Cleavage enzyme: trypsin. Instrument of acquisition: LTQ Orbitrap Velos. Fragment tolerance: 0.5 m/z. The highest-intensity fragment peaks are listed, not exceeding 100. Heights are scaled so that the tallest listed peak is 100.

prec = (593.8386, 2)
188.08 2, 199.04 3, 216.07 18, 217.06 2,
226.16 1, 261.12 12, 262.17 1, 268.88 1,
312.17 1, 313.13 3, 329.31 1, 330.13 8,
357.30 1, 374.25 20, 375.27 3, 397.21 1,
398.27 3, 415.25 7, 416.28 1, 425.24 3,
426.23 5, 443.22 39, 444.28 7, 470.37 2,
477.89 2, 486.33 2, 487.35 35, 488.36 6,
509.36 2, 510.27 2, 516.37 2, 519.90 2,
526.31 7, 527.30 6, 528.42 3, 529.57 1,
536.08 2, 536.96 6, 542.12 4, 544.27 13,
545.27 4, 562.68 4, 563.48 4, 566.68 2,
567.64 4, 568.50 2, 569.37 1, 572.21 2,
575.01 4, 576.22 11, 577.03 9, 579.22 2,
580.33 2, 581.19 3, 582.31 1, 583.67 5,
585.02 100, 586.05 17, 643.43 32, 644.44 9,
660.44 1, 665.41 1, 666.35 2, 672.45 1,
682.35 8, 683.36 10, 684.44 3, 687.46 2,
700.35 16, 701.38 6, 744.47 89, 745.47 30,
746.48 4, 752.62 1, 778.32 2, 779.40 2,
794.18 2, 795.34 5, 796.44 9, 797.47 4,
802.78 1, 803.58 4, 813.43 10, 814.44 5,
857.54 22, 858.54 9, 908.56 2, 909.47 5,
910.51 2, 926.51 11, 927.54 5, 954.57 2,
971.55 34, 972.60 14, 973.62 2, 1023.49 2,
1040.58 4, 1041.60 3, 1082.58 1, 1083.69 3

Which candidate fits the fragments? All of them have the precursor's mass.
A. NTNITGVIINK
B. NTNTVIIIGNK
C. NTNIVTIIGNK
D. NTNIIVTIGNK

A: NTNITGVIINK.

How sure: high
Annotation: 261.12 = y2+; 374.25 = y3+; 487.35 = y4+; 643.43 = y6+; 744.47 = y7+; 857.54 = y8+; 971.55 = y9+; 486.33 = y9++; 536.96 = y10++; 216.07 = b2+; 330.13 = b3+; 443.22 = b4+; 544.27 = b5+; 700.35 = b7+; 813.43 = b8+; 926.51 = b9+; 1040.58 = b10+; 199.04 = b2-NH3+; 313.13 = b3-NH3+; 425.24 = b4-H2O+; 426.23 = b4-NH3+; 526.31 = b5-H2O+; 682.35 = b7-H2O+; 683.36 = b7-NH3+; 795.34 = b8-H2O+; 796.44 = b8-NH3+; 908.56 = b9-H2O+; 909.47 = b9-NH3+; 415.25 = a4+; 585.02 = prec-H2O++; 375.27 = y3+ isotope; 444.28 = b4+ isotope; 488.36 = y4+ isotope; 545.27 = b5+ isotope; 644.44 = y6+ isotope; 684.44 = b7-NH3+ isotope; 701.38 = b7+ isotope; 745.47 = y7+ isotope; 797.47 = b8-NH3+ isotope; 814.44 = b8+ isotope; 858.54 = y8+ isotope; 910.51 = b9-NH3+ isotope; 927.54 = b9+ isotope; 972.60 = y9+ isotope; 1041.60 = b10+ isotope